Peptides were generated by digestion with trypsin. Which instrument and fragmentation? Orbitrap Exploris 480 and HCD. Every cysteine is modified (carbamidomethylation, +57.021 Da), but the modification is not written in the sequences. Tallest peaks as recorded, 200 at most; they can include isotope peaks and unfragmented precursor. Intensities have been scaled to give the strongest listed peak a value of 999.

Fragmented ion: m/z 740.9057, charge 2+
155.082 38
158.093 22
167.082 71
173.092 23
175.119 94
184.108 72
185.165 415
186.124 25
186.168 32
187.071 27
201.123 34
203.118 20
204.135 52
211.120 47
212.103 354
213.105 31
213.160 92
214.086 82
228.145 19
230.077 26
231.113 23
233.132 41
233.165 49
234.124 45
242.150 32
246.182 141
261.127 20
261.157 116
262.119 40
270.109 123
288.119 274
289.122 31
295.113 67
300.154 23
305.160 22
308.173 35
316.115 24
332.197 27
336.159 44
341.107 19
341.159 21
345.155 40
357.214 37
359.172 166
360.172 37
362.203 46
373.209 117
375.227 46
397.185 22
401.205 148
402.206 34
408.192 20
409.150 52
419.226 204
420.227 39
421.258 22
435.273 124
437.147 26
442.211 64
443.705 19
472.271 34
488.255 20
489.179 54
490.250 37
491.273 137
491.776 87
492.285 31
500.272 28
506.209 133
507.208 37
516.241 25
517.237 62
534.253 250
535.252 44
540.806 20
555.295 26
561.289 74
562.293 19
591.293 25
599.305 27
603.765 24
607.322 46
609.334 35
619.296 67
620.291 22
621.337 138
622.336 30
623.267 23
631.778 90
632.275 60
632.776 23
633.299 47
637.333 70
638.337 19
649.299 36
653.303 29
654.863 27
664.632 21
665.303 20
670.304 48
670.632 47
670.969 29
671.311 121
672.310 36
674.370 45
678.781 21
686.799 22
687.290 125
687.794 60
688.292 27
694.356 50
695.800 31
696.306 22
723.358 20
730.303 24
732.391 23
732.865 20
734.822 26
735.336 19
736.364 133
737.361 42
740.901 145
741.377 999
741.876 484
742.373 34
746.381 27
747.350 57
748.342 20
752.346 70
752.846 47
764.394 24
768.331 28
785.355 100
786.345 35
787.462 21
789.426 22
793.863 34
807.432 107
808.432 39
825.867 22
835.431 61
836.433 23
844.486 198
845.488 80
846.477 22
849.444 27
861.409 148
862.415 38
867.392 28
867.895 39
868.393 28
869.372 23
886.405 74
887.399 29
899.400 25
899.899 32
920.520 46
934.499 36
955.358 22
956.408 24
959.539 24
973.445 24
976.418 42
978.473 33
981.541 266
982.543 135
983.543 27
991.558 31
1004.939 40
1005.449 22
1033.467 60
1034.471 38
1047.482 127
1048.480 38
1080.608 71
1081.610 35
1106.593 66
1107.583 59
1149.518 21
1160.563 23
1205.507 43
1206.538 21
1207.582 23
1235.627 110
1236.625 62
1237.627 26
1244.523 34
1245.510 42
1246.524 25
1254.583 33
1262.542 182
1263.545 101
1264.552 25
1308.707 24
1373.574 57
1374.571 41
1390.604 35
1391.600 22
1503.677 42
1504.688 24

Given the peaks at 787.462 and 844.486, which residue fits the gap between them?
Gap of 57.024 observed, consistent with residue mass 57.021 for glycine (G).

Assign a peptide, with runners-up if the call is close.
ATDLVHGLIADEVK
ID confidence: secure
Other candidates: none

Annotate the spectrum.
| m/z | ion |
|---|---|
| 155.082 | b2-H2O |
| 173.092 | b2 |
| 246.182 | y2 |
| 270.109 | b3-H2O |
| 288.119 | b3 |
| 289.122 | b3+i |
| 300.154 | internal-IAD |
| 308.173 | internal-HGL |
| 316.115 | internal-ADE |
| 357.214 | y3-H2O |
| 373.209 | a4 |
| 375.227 | y3 |
| 401.205 | b4 |
| 402.206 | b4+i |
| 421.258 | internal-HGLI |
| 490.250 | y4 |
| 491.273 | y9(2+) |
| 491.776 | y9(2+)+i |
| 500.272 | b5 |
| 540.806 | y10(2+) |
| 561.289 | y5 |
| 562.293 | y5+i |
| 609.334 | a6 |
| 637.333 | b6 |
| 638.337 | b6+i |
| 654.863 | y12(2+) |
| 674.370 | y6 |
| 694.356 | b7 |
| 732.391 | precursor-NH3(2+) |
| 740.901 | precursor(2+) |
| 787.462 | y7 |
| 789.426 | b8-H2O |
| 807.432 | b8 |
| 808.432 | b8+i |
| 844.486 | y8 |
| 845.488 | y8+i |
| 920.520 | b9 |
| 981.541 | y9 |
| 982.543 | y9+i |
| 983.543 | y9+2i |
| 991.558 | b10 |
| 1080.608 | y10 |
| 1081.610 | y10+i |
| 1106.593 | b11 |
| 1235.627 | b12 |
| 1236.625 | b12+i |
| 1237.627 | b12+2i |
| 1308.707 | y12 |

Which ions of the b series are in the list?
b2, b3, b4, b5, b6, b7, b8, b9, b10, b11 and b12.

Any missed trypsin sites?
Zero.

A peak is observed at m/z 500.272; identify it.
m/z 500.272 is identified as b5, representing the first 5 residues (ATDLV), charge 1+.

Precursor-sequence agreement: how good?
Calculated m/z: 740.9039; error: +2.4 ppm.